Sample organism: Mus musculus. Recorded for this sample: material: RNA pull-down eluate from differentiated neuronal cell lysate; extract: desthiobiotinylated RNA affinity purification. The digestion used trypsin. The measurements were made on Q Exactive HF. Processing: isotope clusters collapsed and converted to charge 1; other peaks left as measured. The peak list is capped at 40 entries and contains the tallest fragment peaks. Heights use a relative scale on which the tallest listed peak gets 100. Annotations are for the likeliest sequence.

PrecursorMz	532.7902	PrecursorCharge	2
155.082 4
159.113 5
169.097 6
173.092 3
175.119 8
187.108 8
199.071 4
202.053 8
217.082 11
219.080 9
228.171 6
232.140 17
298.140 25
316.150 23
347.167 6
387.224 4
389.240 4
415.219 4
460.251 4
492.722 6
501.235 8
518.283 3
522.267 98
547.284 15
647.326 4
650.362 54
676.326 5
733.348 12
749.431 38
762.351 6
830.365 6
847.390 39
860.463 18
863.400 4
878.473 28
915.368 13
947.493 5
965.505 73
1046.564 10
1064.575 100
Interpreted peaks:
175.119,y1 +R
522.267,y4 +PSY
650.362,y5 +K
749.431,y6 +V
878.473,y7 +E
965.505,y8 +S
187.108,b2 +VS
316.150,b3 +E
415.219,b4 +V
860.463,y7-H2O
947.493,y8-H2O
169.097,b2-H2O
298.140,b3-H2O
159.113,a2
387.224,a4
1064.575,precursor
199.071,int(SE-H2O)
217.082,int(SE)
228.171,int(VK)
Assignment: VSEVKPSYR, probability 0.99
Precursor mass error: -0.3 ppm
Share of listed intensity explained: 74%
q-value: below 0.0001